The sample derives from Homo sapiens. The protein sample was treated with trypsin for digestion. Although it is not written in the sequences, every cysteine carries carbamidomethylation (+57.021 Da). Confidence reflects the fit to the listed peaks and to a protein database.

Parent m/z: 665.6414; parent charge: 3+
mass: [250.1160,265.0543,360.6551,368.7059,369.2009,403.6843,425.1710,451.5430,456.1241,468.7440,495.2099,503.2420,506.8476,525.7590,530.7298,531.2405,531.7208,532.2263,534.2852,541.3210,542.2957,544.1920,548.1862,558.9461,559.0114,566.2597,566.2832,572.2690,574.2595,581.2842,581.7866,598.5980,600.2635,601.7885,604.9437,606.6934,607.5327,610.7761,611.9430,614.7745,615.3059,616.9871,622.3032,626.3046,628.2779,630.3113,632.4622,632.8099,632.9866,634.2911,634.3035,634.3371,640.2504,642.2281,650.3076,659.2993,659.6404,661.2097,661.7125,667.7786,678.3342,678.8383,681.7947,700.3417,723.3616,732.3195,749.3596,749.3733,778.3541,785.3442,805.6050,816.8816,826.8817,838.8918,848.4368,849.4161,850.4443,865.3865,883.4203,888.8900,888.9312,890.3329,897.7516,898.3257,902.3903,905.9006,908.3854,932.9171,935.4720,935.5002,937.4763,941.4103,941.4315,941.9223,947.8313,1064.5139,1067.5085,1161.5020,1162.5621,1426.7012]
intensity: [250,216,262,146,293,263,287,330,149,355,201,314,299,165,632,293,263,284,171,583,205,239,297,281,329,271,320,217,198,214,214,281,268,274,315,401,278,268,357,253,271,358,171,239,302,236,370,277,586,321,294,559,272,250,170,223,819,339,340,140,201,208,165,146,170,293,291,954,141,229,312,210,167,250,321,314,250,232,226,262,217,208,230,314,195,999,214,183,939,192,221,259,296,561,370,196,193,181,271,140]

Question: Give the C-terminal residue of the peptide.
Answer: Lysine, K.

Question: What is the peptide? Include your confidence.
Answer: IACKS(ph)PPPESVDTPTSTK [99%]

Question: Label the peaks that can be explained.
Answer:
634.3371: y6
749.3733: y7
848.4368: y8
935.4720: y9
1064.5139: y10
581.2842: y11²⁺
678.3342: y13²⁺
905.9006: y16²⁺
941.4103: y17²⁺
640.2504: b5
530.7298: b9²⁺
572.2690: y11-H2O²⁺
816.8816: y15-H2O²⁺
932.9171: y17-NH3²⁺
614.7745: b11-H2O²⁺
865.3865: b16-H2O²⁺
632.9866: parent-H3PO4³⁺
659.6404: parent-H2O³⁺
581.7866: y11²⁺ M+1
678.8383: y13²⁺ M+1

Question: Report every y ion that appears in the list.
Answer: y6, y7, y8, y9, y10, y11, y13, y16 and y17.

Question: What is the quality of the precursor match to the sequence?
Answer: The calculated value is m/z 665.6429, and the resulting error is -2.2 ppm.

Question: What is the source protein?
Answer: Proliferation marker protein Ki-67 (MKI67, P46013), residues 1127 to 1144.